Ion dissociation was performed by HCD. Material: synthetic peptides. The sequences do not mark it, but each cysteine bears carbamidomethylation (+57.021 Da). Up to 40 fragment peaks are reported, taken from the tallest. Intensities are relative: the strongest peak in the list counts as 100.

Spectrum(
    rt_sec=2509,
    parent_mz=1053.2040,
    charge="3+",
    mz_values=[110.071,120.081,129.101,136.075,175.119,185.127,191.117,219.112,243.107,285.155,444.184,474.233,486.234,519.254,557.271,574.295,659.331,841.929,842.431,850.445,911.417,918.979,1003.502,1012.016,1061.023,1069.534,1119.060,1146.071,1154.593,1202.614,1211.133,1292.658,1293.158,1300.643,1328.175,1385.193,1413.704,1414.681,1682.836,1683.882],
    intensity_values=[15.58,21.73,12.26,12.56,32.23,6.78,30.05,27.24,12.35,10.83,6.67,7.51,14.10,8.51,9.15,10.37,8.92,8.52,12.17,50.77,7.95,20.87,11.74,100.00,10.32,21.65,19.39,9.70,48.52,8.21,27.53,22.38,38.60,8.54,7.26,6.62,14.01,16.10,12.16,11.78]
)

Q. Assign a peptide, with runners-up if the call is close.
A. AFIGNAYIAVDWHPTALHLRYQTSQER, 99%

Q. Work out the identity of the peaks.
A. imm(H) at 110.071, imm(F) at 120.081, imm(Y) at 136.075, y1 at 175.119, internal IA at 185.127, a2 at 191.117, b2 at 219.112, internal GNA at 243.107, internal IGN at 285.155, b5-NH3 at 486.234, y4 at 519.254, b6-NH3 at 557.271, b6 at 574.295, y10++ at 659.331, y14-NH3++ at 841.929, y14-NH3++ 13C at 842.431, b8 at 850.445, y7 at 911.417, y15++ at 918.979, y16-NH3++ at 1003.502, y16++ at 1012.016, y17-NH3++ at 1061.023, y17++ at 1069.534, y18++ at 1119.060, y19-NH3++ at 1146.071, y19++ at 1154.593, y20-NH3++ at 1202.614, y20++ at 1211.133, y21++ at 1292.658, y21++ 13C at 1293.158, y10-NH3 at 1300.643, y22++ at 1328.175, y23++ at 1385.193, y24++ at 1413.704, y14-NH3 at 1682.836

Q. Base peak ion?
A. That's y16++ at m/z 1012.016, in other words the last 16 residues (WHPTALHLRYQTSQER), charge 2+.